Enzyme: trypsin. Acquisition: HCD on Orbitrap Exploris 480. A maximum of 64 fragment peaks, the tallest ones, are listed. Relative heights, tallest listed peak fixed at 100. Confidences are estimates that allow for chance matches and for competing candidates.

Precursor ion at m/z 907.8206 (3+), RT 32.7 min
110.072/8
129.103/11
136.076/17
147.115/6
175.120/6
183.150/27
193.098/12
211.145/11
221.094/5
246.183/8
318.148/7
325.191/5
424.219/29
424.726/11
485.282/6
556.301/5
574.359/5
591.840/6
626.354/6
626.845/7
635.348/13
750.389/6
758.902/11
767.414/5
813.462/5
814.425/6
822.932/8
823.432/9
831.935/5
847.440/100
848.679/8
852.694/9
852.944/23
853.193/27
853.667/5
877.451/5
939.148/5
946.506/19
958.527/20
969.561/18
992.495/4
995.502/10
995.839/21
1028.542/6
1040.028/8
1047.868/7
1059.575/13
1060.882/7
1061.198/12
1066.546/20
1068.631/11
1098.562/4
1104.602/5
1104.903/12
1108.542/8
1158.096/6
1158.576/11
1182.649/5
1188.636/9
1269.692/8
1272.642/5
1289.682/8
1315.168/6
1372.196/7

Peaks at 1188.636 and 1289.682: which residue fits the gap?
The match is threonine (T): gap 101.046, residue mass 101.048.

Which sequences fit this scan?
  EIARPFVGVVNSYTELVPGHMHLR - 0.99

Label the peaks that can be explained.
imm(H) (110.072), imm(Y) (136.076), y1 (175.120), y7²⁺ (424.219), b9²⁺ (485.282), y4 (556.301), b11²⁺ (591.840), b12-H2O²⁺ (626.354), b12-NH3²⁺ (626.845), b12²⁺ (635.348), y6 (750.389), b14-NH3²⁺ (758.902), b14²⁺ (767.414), b7 (813.462), b15-H2O²⁺ (822.932), b15-H2O²⁺ iso1 (823.432), b15²⁺ (831.935), y7 (847.440), y8 (946.506), b9 (969.561), y18-H2O²⁺ (995.502), y9 (1059.575), b10 (1068.631), b11 (1182.649), y10 (1188.636), b12 (1269.692), y11-NH3 (1272.642), y11 (1289.682)

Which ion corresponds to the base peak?
m/z 847.440 = y7; the last 7 residues (PGHMHLR), charge 1+.

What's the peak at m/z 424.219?
m/z 424.219 is identified as y7²⁺, representing the last 7 residues (PGHMHLR), charge 2+.

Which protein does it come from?
Dihydroxy-acid dehydratase (ilvD, A0A8S0VX72), residues 39 to 62; it is shared, with other genes numbering 1.